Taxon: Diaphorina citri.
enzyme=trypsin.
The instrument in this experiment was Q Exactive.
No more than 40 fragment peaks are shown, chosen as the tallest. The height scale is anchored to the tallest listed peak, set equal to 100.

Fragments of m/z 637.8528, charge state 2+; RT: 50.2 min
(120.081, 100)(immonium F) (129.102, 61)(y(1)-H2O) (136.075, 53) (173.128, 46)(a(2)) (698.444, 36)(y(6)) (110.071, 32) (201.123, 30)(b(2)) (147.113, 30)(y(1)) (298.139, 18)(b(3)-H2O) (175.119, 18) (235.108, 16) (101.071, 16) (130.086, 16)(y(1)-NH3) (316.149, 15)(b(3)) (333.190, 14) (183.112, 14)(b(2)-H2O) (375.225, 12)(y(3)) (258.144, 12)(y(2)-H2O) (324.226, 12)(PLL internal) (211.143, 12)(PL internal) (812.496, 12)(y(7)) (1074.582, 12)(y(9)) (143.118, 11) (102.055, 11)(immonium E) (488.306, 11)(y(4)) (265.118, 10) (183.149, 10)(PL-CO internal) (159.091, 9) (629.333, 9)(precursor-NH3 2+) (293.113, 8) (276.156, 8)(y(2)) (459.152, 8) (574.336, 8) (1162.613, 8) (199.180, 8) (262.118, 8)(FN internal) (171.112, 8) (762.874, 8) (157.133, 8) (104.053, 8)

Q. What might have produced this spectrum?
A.
1. LSDFNPLLVEK: 0.99

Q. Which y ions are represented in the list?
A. y1, y2, y3, y4, y6, y7 and y9.

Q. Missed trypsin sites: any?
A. No missed sites.

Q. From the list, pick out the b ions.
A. b2 and b3.